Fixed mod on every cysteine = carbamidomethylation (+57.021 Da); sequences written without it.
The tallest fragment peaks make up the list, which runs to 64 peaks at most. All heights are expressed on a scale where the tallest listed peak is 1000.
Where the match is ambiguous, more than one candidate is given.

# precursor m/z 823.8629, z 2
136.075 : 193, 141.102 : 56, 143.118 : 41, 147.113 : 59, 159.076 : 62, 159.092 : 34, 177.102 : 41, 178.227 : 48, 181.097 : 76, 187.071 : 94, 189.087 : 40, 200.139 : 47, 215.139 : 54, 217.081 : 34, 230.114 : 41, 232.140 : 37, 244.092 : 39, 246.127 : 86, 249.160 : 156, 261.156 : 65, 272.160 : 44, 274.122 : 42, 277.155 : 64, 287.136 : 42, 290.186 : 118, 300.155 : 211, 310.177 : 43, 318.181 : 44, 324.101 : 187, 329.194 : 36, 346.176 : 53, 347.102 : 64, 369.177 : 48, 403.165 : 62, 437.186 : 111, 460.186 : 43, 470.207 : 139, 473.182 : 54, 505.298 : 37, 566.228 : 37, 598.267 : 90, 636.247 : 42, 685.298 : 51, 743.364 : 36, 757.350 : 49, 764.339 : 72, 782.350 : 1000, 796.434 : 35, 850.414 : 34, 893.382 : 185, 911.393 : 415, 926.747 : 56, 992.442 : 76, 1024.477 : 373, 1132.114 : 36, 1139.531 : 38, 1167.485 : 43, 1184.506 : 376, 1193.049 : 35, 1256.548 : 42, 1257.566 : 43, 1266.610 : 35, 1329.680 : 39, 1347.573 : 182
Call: GEIYCIEPSGACYK
Confidence: 99%
PTMs: only the fixed ones
Elemental formula: C71H107N17O24S2
Mass error: -0.2 ppm
Bond coverage: 11 of 13
Observed mass: 1645.711 Da
Order not shown by the fragments: G1-E2, G10-A11
Ion assignments:
mz,ion
136.075,Y immonium
147.113,y1+
159.076,a2+
187.071,b2+
246.127,internal-CI-CO
249.160,internal-IY-CO
272.160,a3+
274.122,internal-CI
277.155,internal-IY
300.155,b3+
310.177,y2+
324.101,internal-YC
403.165,internal-CIE
437.186,internal-IYC
470.207,y3+
473.182,internal-PSGAC
566.228,internal-EIYC
598.267,y5+
636.247,internal-PSGACY
685.298,y6+
764.339,y7-H2O+
782.350,y7+
893.382,y8-H2O+
911.393,y8+
1024.477,y9+
1167.485,y10-NH3+
1184.506,y10+
1347.573,y11+

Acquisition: Sample species: Plasmodium berghei anka. Conditions of this sample: strain: ANKA; extract: anti-HA co-immunoprecipitation.